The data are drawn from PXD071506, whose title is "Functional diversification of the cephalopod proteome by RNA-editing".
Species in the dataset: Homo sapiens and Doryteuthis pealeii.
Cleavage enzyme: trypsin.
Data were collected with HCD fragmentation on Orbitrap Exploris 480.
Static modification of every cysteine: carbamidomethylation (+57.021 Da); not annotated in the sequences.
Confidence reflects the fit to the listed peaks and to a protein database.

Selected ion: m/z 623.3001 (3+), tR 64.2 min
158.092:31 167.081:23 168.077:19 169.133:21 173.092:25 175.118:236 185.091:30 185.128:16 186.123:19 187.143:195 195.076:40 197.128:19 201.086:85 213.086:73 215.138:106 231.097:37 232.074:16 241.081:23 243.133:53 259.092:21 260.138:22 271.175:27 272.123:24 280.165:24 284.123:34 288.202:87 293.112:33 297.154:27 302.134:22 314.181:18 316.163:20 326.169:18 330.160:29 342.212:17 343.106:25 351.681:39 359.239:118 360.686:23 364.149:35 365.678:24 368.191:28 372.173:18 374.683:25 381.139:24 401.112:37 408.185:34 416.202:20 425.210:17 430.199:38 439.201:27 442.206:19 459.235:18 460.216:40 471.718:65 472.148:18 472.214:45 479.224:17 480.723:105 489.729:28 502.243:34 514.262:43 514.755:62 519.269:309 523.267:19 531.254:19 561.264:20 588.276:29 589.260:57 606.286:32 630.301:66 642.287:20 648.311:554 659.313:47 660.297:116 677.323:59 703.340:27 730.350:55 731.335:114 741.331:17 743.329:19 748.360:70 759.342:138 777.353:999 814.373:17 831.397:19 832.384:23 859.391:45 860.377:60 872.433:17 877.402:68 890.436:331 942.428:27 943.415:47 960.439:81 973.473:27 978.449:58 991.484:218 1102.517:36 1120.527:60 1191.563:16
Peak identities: 175.118 -> y1 +R, 288.202 -> y2 +L, 359.239 -> y3 +A, 519.269 -> y4 +C, 260.138 -> y4(2+), 648.311 -> y5 +E, 777.353 -> y6 +E, 890.436 -> y7 +L, 991.484 -> y8 +T, 1120.527 -> y9 +E, 1191.563 -> y10 +A, 314.181 -> b3 +QGK, 606.286 -> b5 +YE, 677.323 -> b6 +A, 748.360 -> b7 +A, 374.683 -> b7(2+), 877.402 -> b8 +E, 439.201 -> b8(2+), 978.449 -> b9 +T, 489.729 -> b9(2+), 271.175 -> y2-17, 342.212 -> y3-17, 502.243 -> y4-17, 630.301 -> y5-18, 759.342 -> y6-18, 872.433 -> y7-18, 973.473 -> y8-18, 1102.517 -> y9-18, 168.077 -> b2-18, 297.154 -> b3-17, 459.235 -> b4-18, 460.216 -> b4-17, 588.276 -> b5-18, 589.260 -> b5-17, 659.313 -> b6-18, 660.297 -> b6-17, 330.160 -> b6-18(2+), 730.350 -> b7-18, 731.335 -> b7-17, 365.678 -> b7-18(2+), 859.391 -> b8-18, 860.377 -> b8-17, 430.199 -> b8-18(2+), 960.439 -> b9-18, 480.723 -> b9-18(2+), 158.092 -> a2, 173.092 -> int(EA-28), 185.128 -> int(AL), 186.123 -> int(GK), 187.143 -> int(TL-28), 197.128 -> int(TL-18), 201.086 -> int(EA), 213.086 -> int(ET-18), 215.138 -> int(TL), 231.097 -> int(ET), 232.074 -> int(CA), 241.081 -> int(EE-18), 243.133 -> int(LE), 259.092 -> int(EE), 272.123 -> int(EAA), 284.123 -> int(AET-18), 293.112 -> int(YE), 302.134 -> int(AET), 364.149 -> int(YEA), 372.173 -> int(LEE)
Candidate: QGKYEAAETLEECALR
How sure: 99%
Runners-up: none
Chemical formula: C78H126N22O29S
Monoisotopic mass: 1866.8782 Da
Precursor mass error: +0.2 ppm
Backbone bonds with an ion: 12 of 15
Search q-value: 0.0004
From protein: Kinesin light chain (P46825)
Location: 484-499
Order not shown by the fragments: Q1-K3, Y4-E5